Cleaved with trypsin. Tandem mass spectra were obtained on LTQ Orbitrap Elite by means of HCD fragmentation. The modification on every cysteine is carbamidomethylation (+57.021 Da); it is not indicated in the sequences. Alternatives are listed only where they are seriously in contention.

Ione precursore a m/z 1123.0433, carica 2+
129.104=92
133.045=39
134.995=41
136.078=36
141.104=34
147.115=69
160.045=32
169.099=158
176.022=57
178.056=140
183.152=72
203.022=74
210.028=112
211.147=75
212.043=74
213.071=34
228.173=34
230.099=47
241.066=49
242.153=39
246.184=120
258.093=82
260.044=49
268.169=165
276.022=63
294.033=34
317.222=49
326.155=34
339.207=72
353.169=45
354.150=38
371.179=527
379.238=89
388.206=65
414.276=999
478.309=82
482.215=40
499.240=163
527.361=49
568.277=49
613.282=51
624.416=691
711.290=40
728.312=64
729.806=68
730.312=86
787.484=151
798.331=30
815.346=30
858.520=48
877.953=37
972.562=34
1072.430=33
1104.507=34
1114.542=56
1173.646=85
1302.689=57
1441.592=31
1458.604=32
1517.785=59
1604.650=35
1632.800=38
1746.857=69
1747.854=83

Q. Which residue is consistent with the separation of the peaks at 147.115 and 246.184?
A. A gap of 99.069 fits valine (V), residue mass 99.068.

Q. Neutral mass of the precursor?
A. From (m/z − 1.00728) × 2 we get 2244.072 Da.

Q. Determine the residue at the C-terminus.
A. It is lysine (K).

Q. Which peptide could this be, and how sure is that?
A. CPLQNDSQESNNAYPLPAVK
Match probability: 99%
Close rivals: nothing close

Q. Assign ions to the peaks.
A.
129.10: y1-H2O
133.05: a1
136.08: imm Y
141.10: internal-PA-CO
147.12: y1
169.10: internal-PA
183.15: internal-PL-CO
211.15: internal-PL
228.17: y2-H2O
230.10: a2
242.15: internal-LQ
246.18: y2
258.09: b2
268.17: internal-PAV
317.22: y3
339.21: internal-PLQ
353.17: b3-H2O
371.18: b3
379.24: internal-PLPA
414.28: y4
478.31: internal-PLPAV
482.22: b4-NH3
499.24: b4
527.36: y5
568.28: internal-PLQND
613.28: b5
624.42: y6
711.29: b6-NH3
728.31: b6
787.48: y7
815.35: b7
858.52: y8
972.56: y9
1114.54: p-NH3^2
1173.65: y11
1302.69: y12
1441.59: b13-NH3
1458.60: b13
1517.79: y14
1604.65: b14-NH3
1632.80: y15
1746.86: y16
1747.85: y16 isotope

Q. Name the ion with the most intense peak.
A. The ion y4 accounts for m/z 414.276: the last 4 residues (PAVK), charge 1+.

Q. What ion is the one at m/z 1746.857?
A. Ion: y16. m/z: 1746.857. Corresponds to the last 16 residues (NDSQESNNAYPLPAVK), charge 1+.

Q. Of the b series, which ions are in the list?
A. b2, b3, b4, b5, b6, b7 and b13.